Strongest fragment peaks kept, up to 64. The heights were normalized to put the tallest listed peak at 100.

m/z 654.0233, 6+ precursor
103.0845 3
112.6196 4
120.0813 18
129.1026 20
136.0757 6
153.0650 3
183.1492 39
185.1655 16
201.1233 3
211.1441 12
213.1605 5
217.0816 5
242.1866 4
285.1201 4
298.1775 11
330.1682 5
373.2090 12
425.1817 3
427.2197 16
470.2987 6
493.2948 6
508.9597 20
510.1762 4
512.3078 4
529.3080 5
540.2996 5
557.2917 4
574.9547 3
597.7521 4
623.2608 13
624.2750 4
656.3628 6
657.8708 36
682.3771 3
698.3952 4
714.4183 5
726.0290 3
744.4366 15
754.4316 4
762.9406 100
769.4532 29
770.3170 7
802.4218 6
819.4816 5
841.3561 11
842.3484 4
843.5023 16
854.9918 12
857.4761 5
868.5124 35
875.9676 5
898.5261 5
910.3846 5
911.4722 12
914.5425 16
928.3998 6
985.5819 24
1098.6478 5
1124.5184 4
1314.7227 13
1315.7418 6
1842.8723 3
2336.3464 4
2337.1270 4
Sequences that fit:
#1 VLKEVEAVIPDHC(+57.02)IFASNTSALPISEIAAVSKRPEK | 99%
Molecular formula: C174H288N46O54S | Backbone bonds with an ion: 21 of 35 | Source protein: Trifunctional enzyme subunit alpha, mitochondrial (HADHA, P40939) | Position in protein: 458-493 | Protein's organism: Homo sapiens
Identified fragments: 120.0813: imm(F), 129.1026: y1-H2O+, 183.1492: int. IP-CO, 185.1655: a2+, 201.1233: int. IS, 211.1441: int. IP, 213.1605: b2+, 217.0816: int. SE, 242.1866: int. LK, 298.1775: int. PIS, 330.1682: int. ISE, 373.2090: y3+, 427.2197: int. PISE, 470.2987: b4+, 493.2948: y9++, 508.9597: y14+++, 510.1762: int. PDHC(+57.02), 529.3080: y4+, 540.2996: int. PISEI, 623.2608: int. PDHC(+57.02)I, 657.8708: y12++, 698.3952: b6+, 714.4183: y13++, 744.4366: y6+, 754.4316: y14-NH3++, 762.9406: y14++, 769.4532: b7+, 802.4218: b14++, 819.4816: y15++, 843.5023: y7+, 854.9918: y16++, 868.5124: b8+, 875.9676: b15++, 898.5261: y17++, 911.4722: b16++, 914.5425: y8+, 985.5819: y9+, 1098.6478: y10+, 1314.7227: y12+

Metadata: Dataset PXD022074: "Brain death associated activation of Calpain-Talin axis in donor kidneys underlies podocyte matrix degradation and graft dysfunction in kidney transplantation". Material from Homo sapiens was analysed. Sample details: run type: fraction series; material: kidney cortex biopsy, pooled; fraction: gel slice 09. enzyme=trypsin. Acquisition instrument: Q Exactive HF.